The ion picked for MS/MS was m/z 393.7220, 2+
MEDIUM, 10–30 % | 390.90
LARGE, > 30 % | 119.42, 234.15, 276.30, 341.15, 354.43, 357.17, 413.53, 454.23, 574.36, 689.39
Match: PDQLVSK [0.99]
Elemental formula: C34H59N9O12
Theoretical neutral mass: 785.4283 Da
Matched intensity: 55%
Backbone bonds with an ion: 5 of 6
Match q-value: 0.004
Species: Rattus norvegicus
Neutral mass: 785.429 Da
Residues whose order the peaks leave open: S6-K7
Fragment matches: y2 (234.15); y5 (574.36); y6 (689.39); b3 (341.15); b4 (454.23)

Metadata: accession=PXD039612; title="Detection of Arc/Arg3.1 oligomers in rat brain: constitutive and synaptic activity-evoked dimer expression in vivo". Origin (species): Rattus norvegicus. Peptides were produced with trypsin as the protease. The instrument in this experiment was Orbitrap Exploris 480; ions were fragmented by HCD.